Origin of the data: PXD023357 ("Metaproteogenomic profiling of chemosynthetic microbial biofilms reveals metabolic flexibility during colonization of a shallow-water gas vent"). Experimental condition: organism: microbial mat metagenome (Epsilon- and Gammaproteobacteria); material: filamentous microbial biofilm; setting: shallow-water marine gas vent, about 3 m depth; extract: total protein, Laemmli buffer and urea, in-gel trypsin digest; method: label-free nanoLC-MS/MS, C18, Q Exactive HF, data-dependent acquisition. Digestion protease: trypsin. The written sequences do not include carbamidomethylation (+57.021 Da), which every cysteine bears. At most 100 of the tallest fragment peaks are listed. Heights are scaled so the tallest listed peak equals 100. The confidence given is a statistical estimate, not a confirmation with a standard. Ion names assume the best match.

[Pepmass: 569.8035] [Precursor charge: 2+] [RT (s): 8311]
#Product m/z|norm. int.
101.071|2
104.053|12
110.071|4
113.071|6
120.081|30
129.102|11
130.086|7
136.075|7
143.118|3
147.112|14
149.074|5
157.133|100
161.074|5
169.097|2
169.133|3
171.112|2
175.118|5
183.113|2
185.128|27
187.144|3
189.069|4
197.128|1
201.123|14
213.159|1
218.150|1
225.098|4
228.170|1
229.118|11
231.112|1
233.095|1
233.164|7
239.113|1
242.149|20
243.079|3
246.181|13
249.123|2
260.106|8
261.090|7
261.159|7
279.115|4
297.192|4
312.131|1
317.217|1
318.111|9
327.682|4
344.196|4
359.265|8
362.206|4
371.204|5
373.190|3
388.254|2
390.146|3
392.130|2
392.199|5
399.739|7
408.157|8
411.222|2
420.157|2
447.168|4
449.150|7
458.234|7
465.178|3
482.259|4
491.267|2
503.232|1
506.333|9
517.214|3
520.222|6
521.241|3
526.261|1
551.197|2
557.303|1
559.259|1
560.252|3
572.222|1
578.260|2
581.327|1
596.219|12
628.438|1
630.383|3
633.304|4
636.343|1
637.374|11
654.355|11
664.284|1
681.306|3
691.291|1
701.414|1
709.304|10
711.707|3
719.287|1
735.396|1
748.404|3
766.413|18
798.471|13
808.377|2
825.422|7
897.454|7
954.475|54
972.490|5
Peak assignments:
147.11	y1
246.18	y2
359.27	y3
506.33	y4
637.37	y5
766.41	y6
897.45	y7
954.48	y8
185.13	b2
242.15	b3
373.19	b4
129.10	y1-H2O
130.09	y1-NH3
228.17	y2-H2O
748.40	y6-H2O
157.13	a2
143.12	internal-LG-CO
161.07	internal-GM-CO
171.11	internal-LG
189.07	internal-GM
213.16	internal-IV
233.10	internal-ME-CO
233.16	internal-FI-CO
243.08	internal-ME-H2O
261.09	internal-ME
261.16	internal-FI
279.12	internal-MF
318.11	internal-GME
390.15	internal-EMF-H2O
392.13	internal-MEM
392.20	internal-MFI
408.16	internal-EMF
449.15	internal-GMEM
491.27	internal-MFIV
521.24	internal-EMFI
104.05	Imm-M
120.08	Imm-F
Proposed peptide: ALGMEMFIVK, 0.99
PTMs: none; Precursor error: -0.2 ppm; Bonds covered: 8 of 9; Order not shown by the fragments: A1-L2
Probable second peptide in the scan: MQLFTIFGNPVSHSK/3 at m/z 569.30, with b2 260.11, y3 371.20, y4 458.23, y5 557.30, y6 654.36, y8 825.42, y9 972.49